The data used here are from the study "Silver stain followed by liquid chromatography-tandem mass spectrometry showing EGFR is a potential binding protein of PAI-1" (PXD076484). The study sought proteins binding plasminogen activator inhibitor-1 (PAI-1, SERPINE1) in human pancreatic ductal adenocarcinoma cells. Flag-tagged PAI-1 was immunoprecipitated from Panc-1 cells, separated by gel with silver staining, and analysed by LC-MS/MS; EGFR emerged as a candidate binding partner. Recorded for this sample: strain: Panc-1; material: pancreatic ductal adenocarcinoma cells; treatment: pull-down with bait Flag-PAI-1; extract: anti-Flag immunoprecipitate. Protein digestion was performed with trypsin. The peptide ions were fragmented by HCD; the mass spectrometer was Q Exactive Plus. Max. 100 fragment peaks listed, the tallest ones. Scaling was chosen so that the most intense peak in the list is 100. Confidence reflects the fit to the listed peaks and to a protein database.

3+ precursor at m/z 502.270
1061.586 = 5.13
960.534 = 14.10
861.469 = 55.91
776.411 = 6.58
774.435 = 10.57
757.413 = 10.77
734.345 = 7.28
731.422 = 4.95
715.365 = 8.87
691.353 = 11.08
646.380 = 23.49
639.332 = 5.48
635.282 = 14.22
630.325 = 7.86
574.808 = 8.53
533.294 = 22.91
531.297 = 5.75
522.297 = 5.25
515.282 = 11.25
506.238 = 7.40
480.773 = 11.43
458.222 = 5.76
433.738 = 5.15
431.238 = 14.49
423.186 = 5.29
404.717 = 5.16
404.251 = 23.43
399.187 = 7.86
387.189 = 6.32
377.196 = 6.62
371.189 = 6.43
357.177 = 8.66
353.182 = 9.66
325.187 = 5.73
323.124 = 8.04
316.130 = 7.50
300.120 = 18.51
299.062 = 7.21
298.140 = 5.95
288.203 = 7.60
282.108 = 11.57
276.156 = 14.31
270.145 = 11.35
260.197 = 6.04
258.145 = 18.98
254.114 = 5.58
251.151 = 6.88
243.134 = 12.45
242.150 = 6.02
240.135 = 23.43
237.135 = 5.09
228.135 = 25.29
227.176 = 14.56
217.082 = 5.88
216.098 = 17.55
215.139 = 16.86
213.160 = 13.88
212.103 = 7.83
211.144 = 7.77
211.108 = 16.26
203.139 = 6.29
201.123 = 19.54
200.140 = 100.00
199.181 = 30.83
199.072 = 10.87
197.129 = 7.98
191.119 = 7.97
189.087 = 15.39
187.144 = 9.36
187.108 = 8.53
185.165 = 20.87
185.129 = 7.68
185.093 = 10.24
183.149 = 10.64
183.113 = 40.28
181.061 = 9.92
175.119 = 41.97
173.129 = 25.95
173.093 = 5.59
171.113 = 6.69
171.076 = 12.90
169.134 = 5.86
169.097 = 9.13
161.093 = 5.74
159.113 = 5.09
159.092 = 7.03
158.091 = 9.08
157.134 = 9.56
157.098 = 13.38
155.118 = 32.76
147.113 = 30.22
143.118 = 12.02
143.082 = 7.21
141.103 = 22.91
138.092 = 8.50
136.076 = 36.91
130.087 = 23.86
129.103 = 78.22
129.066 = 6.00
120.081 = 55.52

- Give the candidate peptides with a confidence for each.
  NLESTVSQIEKEK
How sure: very strong

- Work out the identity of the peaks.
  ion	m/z
y1-H2O	129.103
y1-NH3	130.087
y1	147.113
a2	200.140
b2-NH3	211.108
b2	228.135
y2-H2O	258.145
y2	276.156
b3	357.177
internal EKE	387.189
y3	404.251
y7++	431.238
internal SQIE	458.222
y8++	480.773
y4-H2O	515.282
y9++	531.297
y4	533.294
y10++	574.808
y11-H2O++	630.325
y11++	639.332
y5	646.380
y6-NH3	757.413
y6	774.435
y7	861.469
y8	960.534
y9	1061.586

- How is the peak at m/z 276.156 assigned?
  The ion y2 accounts for m/z 276.156: the last 2 residues (EK), charge 1+.

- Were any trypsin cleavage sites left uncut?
  Cleavage was missed after K11, for a total of 1.